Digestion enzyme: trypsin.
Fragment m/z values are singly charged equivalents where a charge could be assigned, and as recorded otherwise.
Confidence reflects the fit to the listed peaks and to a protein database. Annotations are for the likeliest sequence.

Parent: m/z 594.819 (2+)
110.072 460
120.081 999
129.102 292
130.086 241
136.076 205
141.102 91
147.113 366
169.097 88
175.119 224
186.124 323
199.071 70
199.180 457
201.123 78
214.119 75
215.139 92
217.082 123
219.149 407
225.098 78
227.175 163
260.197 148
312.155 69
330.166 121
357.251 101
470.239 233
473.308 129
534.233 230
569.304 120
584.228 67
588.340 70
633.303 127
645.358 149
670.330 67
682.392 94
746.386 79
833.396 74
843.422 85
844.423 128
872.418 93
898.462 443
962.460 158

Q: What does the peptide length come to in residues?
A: Residue count: 10.

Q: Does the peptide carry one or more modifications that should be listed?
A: Yes, as follows: oxidation on M8.

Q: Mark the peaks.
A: 175.119 [y1], 534.233 [y4], 633.303 [y5], 746.386 [y6], 962.460 [y8], 227.175 [b2], 470.239 [y4-CH4SO], 569.304 [y5-CH4SO], 682.392 [y6-CH4SO], 898.462 [y8-CH4SO], 199.180 [a2]

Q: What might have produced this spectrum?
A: ILSEIVPM(ox)DR - confident

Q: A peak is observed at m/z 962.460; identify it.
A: m/z 962.460 represents y8, namely the last 8 residues (SEIVPMDR), charge 1+.